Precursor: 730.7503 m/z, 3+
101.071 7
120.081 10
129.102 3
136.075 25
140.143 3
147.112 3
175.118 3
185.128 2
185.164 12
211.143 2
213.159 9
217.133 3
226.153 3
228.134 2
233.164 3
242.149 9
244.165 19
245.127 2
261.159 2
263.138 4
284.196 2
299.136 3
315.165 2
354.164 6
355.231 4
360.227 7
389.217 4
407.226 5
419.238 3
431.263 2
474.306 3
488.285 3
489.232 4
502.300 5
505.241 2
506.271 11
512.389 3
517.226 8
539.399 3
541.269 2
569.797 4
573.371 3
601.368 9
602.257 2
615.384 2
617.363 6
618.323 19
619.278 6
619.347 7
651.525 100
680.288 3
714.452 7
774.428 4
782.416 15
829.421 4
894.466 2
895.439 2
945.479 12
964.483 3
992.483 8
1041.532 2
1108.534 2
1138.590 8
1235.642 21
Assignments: 101.07: immonium Q | 120.08: immonium F | 129.10: y1-H2O | 136.08: immonium Y | 147.11: y1 | 185.16: a2 | 213.16: b2 | 226.15: y2-H2O | 242.15: int. LAG | 244.17: y2 | 284.20: int. GIL | 355.23: int. ILQ | 360.23: b3 | 389.22: y3-H2O | 407.23: y3 | 431.26: int. VFLA | 502.30: y4-H2O | 505.24: int. PPFY | 569.80: y9(2+) | 573.37: a6 | 601.37: b6 | 617.36: y5 | 618.32: y10(2+) | 714.45: b7 | 894.47: y7 | 1041.53: y8 | 1138.59: y9 | 1235.64: y10
Ranked matches:
1) IVFLAGILQPPFYNPLYPK, probability 99%
Modified residues: none; Elemental formula: C111H164N22O24; Intensity explained: 46%; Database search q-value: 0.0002; Source protein: Neprilysin-like (LOC116290885, A0A6P8HBR9); Location: 569-587; Measured neutral mass: 2189.229 Da; Order not fixed by the main ion series: I1-V2, L4-G6, L8-Q9, Y13-N14, P15-L16

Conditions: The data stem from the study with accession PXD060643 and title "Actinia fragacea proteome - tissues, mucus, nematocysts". Source species: Actinia fragacea. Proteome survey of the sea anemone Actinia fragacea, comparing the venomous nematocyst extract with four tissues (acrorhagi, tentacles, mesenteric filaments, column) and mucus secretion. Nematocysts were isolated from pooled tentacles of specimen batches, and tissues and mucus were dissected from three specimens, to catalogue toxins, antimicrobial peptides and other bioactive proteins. The sample: material: nematocysts; extract: SDT buffer protein extract, trypsin digest. Proteins were digested with trypsin. MS instrument: Q Exactive HF.